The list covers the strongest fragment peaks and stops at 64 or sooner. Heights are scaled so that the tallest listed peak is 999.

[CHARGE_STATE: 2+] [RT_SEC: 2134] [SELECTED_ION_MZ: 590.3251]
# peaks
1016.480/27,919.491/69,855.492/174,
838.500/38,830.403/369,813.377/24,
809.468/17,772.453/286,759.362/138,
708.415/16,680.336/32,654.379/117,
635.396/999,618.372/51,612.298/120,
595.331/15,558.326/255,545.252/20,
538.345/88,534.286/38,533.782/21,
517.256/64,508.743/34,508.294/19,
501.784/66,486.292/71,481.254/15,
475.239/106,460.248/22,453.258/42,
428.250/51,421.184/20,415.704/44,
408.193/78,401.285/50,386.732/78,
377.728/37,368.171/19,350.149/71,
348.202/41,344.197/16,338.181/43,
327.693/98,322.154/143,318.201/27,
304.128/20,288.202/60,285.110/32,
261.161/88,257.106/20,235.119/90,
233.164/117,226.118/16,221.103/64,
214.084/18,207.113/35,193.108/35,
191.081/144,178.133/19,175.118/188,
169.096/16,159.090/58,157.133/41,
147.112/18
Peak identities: 175.12 (y1+) | 233.16 (a2+) | 235.12 (internal HP) | 261.16 (b2+) | 288.20 (y2+) | 318.20 (y5++) | 344.20 (b3-CH4SO+) | 348.20 (internal PHI) | 386.73 (y6++) | 401.29 (y3+) | 408.19 (b3+) | 428.25 (y7-CH4SO++) | 460.25 (y7++) | 481.25 (b4-CH4SO+) | 501.78 (y8-CH4SO++) | 517.26 (a4+) | 533.78 (y8++) | 538.35 (y4+) | 545.25 (b4+) | 558.33 (p-CH4SO++) | 618.37 (y5-NH3+) | 635.40 (y5+) | 772.45 (y6+) | 855.49 (y7-CH4SO+) | 919.49 (y7+)
Sequences that fit:
#1 LFM[+15.9949]HPHIIR (probable)
#2 FLM[+15.9949]HPHIIR (unlikely)
Another sequence also explains some of the peaks.
Modified residues: oxidation on M3 | Error: -2.2 ppm | Cleavages seen: 8 of 8 | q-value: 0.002 | Observed mass: 1178.636 Da | Stretches of unproven order: none

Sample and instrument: The biological material was derived from Arabidopsis thaliana. The study maps the protein interaction landscape of the plant SnRK1 kinase complex in Arabidopsis. This part holds affinity purification–mass spectrometry runs of GSrhino-tagged SnRK1 subunits and interactors, expressed in cell cultures or seedlings, with some experiments using DSP cross-linking or digitonin. The proteins had been digested by trypsin.